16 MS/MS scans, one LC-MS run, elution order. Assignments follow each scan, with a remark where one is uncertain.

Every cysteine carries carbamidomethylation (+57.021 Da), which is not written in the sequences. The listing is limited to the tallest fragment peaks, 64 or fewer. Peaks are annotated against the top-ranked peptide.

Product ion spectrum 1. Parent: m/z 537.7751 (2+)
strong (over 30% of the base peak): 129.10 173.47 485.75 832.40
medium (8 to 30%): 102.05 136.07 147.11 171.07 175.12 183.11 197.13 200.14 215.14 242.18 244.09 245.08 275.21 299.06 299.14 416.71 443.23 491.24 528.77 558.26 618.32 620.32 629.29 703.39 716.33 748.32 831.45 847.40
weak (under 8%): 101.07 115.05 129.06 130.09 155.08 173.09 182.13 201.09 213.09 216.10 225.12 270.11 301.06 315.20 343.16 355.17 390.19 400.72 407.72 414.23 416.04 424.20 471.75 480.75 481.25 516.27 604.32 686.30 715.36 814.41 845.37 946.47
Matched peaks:
a1+ 101.07
Imm-E 102.05
y1-H2O+ 129.10
y1-NH3+ 130.09
y1+ 147.11
a2+ 200.14
b3+ 343.16
y3+ 390.19
y4+ 491.24
precursor-H2O++ 528.77
y5+ 604.32
y6-NH3+ 715.36
y7+ 847.40
y8+ 946.47
Plausible peptides:
* QVDQLTNEK - 99%

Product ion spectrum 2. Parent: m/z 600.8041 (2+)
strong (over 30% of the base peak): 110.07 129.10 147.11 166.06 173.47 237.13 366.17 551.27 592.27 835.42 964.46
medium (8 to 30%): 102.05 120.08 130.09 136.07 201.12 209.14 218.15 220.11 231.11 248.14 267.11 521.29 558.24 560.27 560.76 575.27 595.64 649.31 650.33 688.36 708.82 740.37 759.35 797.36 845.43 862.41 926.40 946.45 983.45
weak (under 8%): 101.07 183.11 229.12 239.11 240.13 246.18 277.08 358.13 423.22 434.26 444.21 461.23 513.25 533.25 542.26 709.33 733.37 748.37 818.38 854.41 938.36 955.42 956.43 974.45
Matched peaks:
Imm-E 102.05
Imm-H 110.07
Imm-F 120.08
y1-H2O+ 129.10
y1-NH3+ 130.09
y1+ 147.11
y2-NH3+ 201.12
a2+ 209.14
y2+ 218.15
b2+ 237.13
int(HE-CO) 239.11
int(HE) 267.11
int(NNE) 358.13
b3+ 366.17
y4-NH3+ 444.21
y4+ 461.23
y9-H2O++ 542.26
y9++ 551.27
y5-NH3+ 558.24
y5+ 575.27
y6+ 688.36
b6+ 740.37
y7+ 835.42
b7+ 854.41
y8-H2O+ 946.45
y8+ 964.46
b8+ 983.45
Plausible peptides:
* VHEFLNNEAK - 99%
Apparently also in the isolation window: QFEM(ox)ESSTVK (2+), giving y2+ 246.18, y4+ 434.26, y5+ 521.29, y6+ 650.33, y7+ 797.36, y8+ 926.40

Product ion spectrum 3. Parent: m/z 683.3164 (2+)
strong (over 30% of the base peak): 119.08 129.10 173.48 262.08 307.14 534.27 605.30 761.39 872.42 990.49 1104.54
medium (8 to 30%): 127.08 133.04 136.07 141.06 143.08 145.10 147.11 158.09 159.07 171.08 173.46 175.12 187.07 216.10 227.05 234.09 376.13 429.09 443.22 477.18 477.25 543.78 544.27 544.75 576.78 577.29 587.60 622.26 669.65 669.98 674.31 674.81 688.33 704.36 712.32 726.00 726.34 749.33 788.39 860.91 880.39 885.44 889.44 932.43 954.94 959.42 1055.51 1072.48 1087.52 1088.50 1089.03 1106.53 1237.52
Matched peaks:
y1-H2O+ 129.10
Imm-C(cam) 133.04
y1+ 147.11
int(NT) 216.10
a2+ 234.09
b2+ 262.08
y2+ 307.14
b3+ 376.13
b4+ 477.18
y4+ 477.25
y5+ 534.27
y6+ 605.30
precursor-H2O++ 674.31
precursor-NH3++ 674.81
y7+ 704.36
y8+ 761.39
y9-NH3+ 872.42
y9+ 889.44
y10+ 990.49
y11-NH3+ 1087.52
y11+ 1104.54
Plausible peptides:
* TCNTQGVAGGICK - 99%

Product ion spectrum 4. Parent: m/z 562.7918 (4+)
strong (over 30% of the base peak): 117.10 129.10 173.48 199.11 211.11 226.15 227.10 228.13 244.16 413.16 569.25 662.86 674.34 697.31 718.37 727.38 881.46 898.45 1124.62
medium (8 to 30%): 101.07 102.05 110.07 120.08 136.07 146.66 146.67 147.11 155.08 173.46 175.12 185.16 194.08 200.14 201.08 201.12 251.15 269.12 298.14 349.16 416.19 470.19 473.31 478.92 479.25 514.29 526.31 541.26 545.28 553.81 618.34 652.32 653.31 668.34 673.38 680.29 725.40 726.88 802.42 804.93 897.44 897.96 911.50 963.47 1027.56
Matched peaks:
Imm-Q 101.07
Imm-E 102.05
y1-H2O+ 129.10
y1+ 147.11
int(PE-CO) 199.11
a2+ 200.14
int(EA) 201.08
b2-NH3+ 211.11
y2-H2O+ 226.15
int(PE) 227.10
b2+ 228.13
y2+ 244.16
int(PEA) 298.14
int(PEAD) 413.16
int(PEADG) 470.19
y4+ 473.31
y9++ 514.29
y10-H2O++ 553.81
int(PEADGV) 569.25
y11-H2O++ 618.34
int(PPKEAE) 652.32
y12++ 662.86
y6+ 673.38
y19+++ 674.34
b7-NH3+ 680.29
b7+ 697.31
y13-NH3++ 718.37
y13++ 726.88
y13++ isotope 727.38
y7+ 802.42
y15++ 804.93
y17++ 897.96
y17++ isotope 898.45
y9+ 1027.56
y10+ 1124.62
Plausible peptides:
* VQPEADGVQAEPPKEAETKPK - 99%

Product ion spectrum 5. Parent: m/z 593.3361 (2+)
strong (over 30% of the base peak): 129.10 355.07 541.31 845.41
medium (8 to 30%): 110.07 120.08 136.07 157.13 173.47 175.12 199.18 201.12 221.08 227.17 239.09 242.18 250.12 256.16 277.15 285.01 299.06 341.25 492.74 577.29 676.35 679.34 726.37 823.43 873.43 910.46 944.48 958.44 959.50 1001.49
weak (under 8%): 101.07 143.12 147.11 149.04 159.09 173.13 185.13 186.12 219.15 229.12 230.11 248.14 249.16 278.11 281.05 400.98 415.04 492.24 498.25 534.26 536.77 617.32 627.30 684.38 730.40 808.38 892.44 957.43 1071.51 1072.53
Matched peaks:
y1-H2O+ 129.10
y1+ 147.11
Imm-W 159.09
b2+ 242.18
b3+ 341.25
y4+ 534.26
y7+ 845.41
y8+ 944.48
Plausible peptides:
* IKVPVDWSNK - 90%
Apparently also in the isolation window: LAQFVEHWR (2+), giving y1+ 175.12, b2+ 185.13, y4+ 627.30, y5+ 726.37, y6+ 873.43, y7+ 1001.49, y8+ 1072.53

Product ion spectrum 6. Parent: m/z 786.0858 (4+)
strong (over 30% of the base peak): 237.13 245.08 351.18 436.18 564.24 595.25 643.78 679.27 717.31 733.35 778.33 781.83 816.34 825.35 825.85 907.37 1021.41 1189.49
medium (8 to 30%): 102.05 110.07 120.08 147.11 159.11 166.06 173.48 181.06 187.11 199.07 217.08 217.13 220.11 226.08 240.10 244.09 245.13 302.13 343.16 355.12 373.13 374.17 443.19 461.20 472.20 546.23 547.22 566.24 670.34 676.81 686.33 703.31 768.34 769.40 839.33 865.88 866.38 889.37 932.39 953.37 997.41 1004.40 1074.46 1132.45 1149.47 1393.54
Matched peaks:
Imm-E 102.05
Imm-H 110.07
Imm-F 120.08
y1+ 147.11
int(SV-CO) 159.11
int(SV) 187.11
int(ES-H2O) 199.07
int(ES) 217.08
int(PF-CO) 217.13
int(NE-H2O) 226.08
b2+ 237.13
int(NE) 244.09
int(ED) 245.08
int(PF) 245.13
int(SVD) 302.13
int(NEV) 343.16
b3+ 351.18
int(DEQ-H2O) 355.12
int(DEQ) 373.13
int(PFE) 374.17
y3+ 436.18
int(PFES) 461.20
int(VDEQ) 472.20
y4-H2O+ 546.23
y4-NH3+ 547.22
y4+ 564.24
y9-H2O++ 566.24
b10++ 595.25
b11++ 643.78
y5+ 679.27
b6+ 686.33
b12++ 717.31
y6+ 778.33
b13++ 781.83
b14-H2O++ 816.34
b14++ 825.35
b14++ isotope 825.85
b15-H2O++ 865.88
b15-H2O++ isotope 866.38
y7-H2O+ 889.37
y7+ 907.37
b16++ 932.39
y8-NH3+ 1004.40
y8+ 1021.41
b9+ 1074.46
y9-NH3+ 1132.45
y9+ 1149.47
b10+ 1189.49
y11+ 1393.54
Plausible peptides:
* VHNPTHVCEDPFESVDEQNEVDQCEK - 99%

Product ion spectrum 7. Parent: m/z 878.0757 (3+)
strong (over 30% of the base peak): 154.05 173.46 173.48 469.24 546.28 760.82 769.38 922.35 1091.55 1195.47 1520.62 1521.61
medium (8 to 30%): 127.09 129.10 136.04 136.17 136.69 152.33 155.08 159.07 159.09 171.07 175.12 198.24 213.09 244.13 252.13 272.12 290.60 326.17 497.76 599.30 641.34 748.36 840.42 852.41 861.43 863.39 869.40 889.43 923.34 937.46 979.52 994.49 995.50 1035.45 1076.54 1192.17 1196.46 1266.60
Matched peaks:
y1+ 175.12
int(GPP) 252.13
y11++ 469.24
y12++ 497.76
y13++ 546.28
y7+ 641.34
y9+ 769.38
y10+ 840.42
y11+ 937.46
y12+ 994.49
y12+ isotope 995.50
y13+ 1091.55
Plausible peptides:
* GFTGMQGPPGPPGSSGEPGPAGASGPAGPR - 60%

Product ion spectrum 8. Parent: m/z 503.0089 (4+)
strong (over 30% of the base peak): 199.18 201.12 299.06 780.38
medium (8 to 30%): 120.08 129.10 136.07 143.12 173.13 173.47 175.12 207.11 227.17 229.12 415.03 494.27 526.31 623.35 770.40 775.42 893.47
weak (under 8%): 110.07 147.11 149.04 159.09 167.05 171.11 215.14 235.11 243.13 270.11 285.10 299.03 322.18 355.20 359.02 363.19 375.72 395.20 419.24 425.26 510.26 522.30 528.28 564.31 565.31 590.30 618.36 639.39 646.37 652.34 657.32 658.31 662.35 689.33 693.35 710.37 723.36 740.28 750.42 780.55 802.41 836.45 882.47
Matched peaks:
Imm-H 110.07
a2+ 173.13
y1+ 175.12
b2+ 201.12
y3+ 425.26
y4+ 526.31
y5+ 639.39
y12++ 710.37
y6-NH3+ 750.42
y7+ 882.47
Plausible peptides:
* ISIEM(ox)HGTLEDQLTHLR - 90%

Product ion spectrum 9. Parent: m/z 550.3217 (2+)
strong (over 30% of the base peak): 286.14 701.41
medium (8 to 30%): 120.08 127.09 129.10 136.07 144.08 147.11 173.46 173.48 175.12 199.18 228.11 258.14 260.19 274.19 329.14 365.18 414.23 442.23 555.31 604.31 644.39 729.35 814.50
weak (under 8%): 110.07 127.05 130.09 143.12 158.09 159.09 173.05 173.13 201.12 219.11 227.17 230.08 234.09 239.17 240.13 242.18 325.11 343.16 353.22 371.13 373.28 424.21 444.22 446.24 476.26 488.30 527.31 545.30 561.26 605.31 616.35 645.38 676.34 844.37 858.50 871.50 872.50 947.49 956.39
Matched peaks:
y1-H2O+ 129.10
y1-NH3+ 130.09
y1+ 147.11
b2+ 173.05
y2-H2O+ 242.18
a3+ 258.14
y2+ 260.19
b3+ 286.14
int(GGVD) 329.14
y3+ 373.28
y4+ 488.30
y6+ 644.39
y7+ 701.41
y8+ 814.50
Plausible peptides:
* GDLIGGVDIIK - 99%

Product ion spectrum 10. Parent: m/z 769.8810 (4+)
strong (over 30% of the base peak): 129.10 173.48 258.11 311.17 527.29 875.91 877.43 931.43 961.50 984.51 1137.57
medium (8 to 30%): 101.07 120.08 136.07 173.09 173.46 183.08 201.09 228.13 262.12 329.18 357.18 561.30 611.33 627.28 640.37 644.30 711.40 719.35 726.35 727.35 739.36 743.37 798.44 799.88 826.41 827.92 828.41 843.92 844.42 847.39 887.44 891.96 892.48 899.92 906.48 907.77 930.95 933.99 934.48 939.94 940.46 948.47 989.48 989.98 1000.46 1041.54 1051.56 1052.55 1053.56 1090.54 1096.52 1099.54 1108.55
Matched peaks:
Imm-Q 101.07
Imm-F 120.08
y1-H2O+ 129.10
a2+ 173.09
b2-H2O+ 183.08
b2+ 201.09
int(AGV) 228.13
b3+ 258.11
a4+ 329.18
b4+ 357.18
y5+ 561.30
int(PDGLFN) 644.30
b8+ 739.36
y17-CH4SO++ 843.92
y17-CH4SO++ isotope 844.42
y16++ 847.39
y17++ 875.91
y18-H2O++ 930.95
y18-NH3++ 931.43
y18++ 939.94
y27+++ 940.46
y19++ 989.48
y19++ isotope 989.98
b10+ 1000.46
b11+ 1099.54
y9+ 1108.55
Plausible peptides:
* EAGVPDGLFNVVQGGAETGGLLCHHPM(ox)VAK - 90%

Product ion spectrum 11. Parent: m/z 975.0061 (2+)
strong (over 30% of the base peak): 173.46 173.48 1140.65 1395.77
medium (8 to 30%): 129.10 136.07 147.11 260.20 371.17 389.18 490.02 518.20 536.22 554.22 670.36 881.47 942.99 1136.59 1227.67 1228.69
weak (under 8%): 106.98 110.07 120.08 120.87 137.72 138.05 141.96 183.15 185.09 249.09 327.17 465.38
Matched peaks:
Imm-F 120.08
y1-H2O+ 129.10
y1+ 147.11
y2+ 260.20
int(ASPA) 327.17
b4-H2O+ 389.18
b5-H2O+ 536.22
b5+ 554.22
precursor-CH4SO++ 942.99
y11+ 1140.65
y12+ 1227.67
y14+ 1395.77
Plausible peptides:
* GFTTM(ox)PASPATEAALNIIK - 90%

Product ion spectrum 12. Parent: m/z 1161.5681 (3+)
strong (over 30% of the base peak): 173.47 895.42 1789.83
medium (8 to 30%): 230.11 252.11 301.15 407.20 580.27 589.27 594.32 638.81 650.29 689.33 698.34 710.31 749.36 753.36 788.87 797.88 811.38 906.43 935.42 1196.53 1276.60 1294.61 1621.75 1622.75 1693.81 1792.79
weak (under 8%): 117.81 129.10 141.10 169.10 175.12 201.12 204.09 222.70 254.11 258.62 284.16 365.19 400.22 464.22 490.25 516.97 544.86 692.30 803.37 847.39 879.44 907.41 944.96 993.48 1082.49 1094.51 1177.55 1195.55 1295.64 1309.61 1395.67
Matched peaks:
int(PA-CO) 141.10
int(PA) 169.10
y1+ 175.12
int(TV) 201.12
int(TQ) 230.11
b2+ 252.11
int(PVS) 284.16
int(TQA) 301.15
b3+ 365.19
int(VTQA) 400.22
y3+ 407.20
b11-H2O++ 589.27
int(PAPTNL) 594.32
b12-H2O++ 638.81
y6+ 650.29
b13-H2O++ 689.33
b6-H2O+ 692.30
b13++ 698.34
b6+ 710.31
y7+ 749.36
b14-H2O++ 753.36
b15-H2O++ 788.87
b15++ 797.88
y15++ 811.38
y17++ 895.42
b8+ 906.43
y9+ 935.42
y18++ 944.96
y10+ 1082.49
b10+ 1094.51
b11-H2O+ 1177.55
b11+ 1195.55
y11+ 1196.53
b12-H2O+ 1276.60
b12+ 1294.61
y12+ 1309.61
b13+ 1395.67
y15+ 1621.75
y15+ isotope 1622.75
b16+ 1693.81
y17+ 1789.83
Plausible peptides:
* NHLESEPVSTTVTQAVPAPTNLNFGEVGADTMR - 99%

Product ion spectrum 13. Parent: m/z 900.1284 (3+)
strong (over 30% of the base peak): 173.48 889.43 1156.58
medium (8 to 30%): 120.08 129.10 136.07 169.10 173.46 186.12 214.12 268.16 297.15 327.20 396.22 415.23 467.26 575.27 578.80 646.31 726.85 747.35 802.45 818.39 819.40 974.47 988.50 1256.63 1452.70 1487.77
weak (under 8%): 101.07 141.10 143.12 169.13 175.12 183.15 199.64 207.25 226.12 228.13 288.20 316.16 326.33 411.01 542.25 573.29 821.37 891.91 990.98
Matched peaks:
Imm-Q 101.07
Imm-F 120.08
int(PA-CO) 141.10
int(PA) 169.10
y1+ 175.12
a2+ 186.12
b2+ 214.12
int(QV) 228.13
int(VPA) 268.16
int(PAQ) 297.15
b3+ 327.20
b4-H2O+ 396.22
b5-H2O+ 467.26
y5+ 575.27
y12++ 578.80
y6+ 646.31
y7+ 747.35
b8+ 802.45
y8+ 818.39
y9+ 889.43
y10+ 988.50
y12+ 1156.58
Plausible peptides:
* NVISAFGLSEEPAQVPAVAATAAAEER - 90%

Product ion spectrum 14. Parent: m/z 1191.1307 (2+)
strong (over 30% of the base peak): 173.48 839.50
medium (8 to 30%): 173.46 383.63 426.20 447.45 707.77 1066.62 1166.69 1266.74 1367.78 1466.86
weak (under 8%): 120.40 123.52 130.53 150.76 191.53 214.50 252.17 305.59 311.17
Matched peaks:
int(PNV) 311.17
int(DPNV) 426.20
y8+ 839.50
y10+ 1066.62
y12+ 1266.74
y13+ 1367.78
y14+ 1466.86
Plausible peptides:
* SVGDPNVDMVTTVNIPAVAVINR - 60%

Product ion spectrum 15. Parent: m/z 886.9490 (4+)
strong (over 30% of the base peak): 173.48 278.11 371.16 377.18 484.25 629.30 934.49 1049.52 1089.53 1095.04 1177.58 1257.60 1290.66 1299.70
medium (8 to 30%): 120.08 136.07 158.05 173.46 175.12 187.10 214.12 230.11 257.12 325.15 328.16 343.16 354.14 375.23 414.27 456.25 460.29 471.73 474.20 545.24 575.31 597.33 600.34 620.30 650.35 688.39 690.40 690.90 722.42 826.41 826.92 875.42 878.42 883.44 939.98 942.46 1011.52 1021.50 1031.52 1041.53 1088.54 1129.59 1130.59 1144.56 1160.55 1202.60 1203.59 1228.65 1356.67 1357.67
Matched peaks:
Imm-F 120.08
Imm-Y 136.07
y1+ 175.12
y4+ 460.29
b9++ 471.73
y5+ 575.31
b12-H2O++ 620.30
b12++ 629.30
y6+ 688.39
y14++ 826.41
y14++ isotope 826.92
y15++ 883.44
y16++ 939.98
b9+ 942.46
y17++ 1021.50
y9+ 1031.52
b10+ 1041.53
y18++ 1095.04
y19++ 1144.56
b12+ 1257.60
b13+ 1356.67
b13+ isotope 1357.67
Plausible peptides:
* IGLAHYATDVTDVFYLNTYNNKDDIIDAITR - 90%

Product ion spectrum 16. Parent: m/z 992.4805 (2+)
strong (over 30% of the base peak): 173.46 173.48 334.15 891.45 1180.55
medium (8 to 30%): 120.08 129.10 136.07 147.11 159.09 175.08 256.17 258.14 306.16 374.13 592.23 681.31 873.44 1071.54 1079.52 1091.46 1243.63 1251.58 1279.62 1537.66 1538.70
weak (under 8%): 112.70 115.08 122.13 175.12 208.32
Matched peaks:
Imm-F 120.08
y1-H2O+ 129.10
y1+ 147.11
Imm-W 159.09
y2-NH3+ 258.14
a2+ 306.16
b2+ 334.15
y6+ 681.31
y8-H2O+ 873.44
y8+ 891.45
y10+ 1079.52
y11+ 1180.55
y12+ 1279.62
Plausible peptides:
* FWIEEVTGMPIGDSFQK - 90%

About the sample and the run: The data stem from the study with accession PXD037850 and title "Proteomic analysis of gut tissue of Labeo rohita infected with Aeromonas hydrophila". Sample origin: Labeo rohita. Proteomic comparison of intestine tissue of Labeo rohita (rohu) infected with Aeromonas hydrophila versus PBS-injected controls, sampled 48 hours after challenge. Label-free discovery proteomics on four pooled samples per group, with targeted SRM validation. Conditions of this sample: material: intestine tissue; treatment: vehicle (PBS injection); time: 48 hours post infection. Digest: trypsin. Which instrument and fragmentation? Orbitrap Fusion and HCD.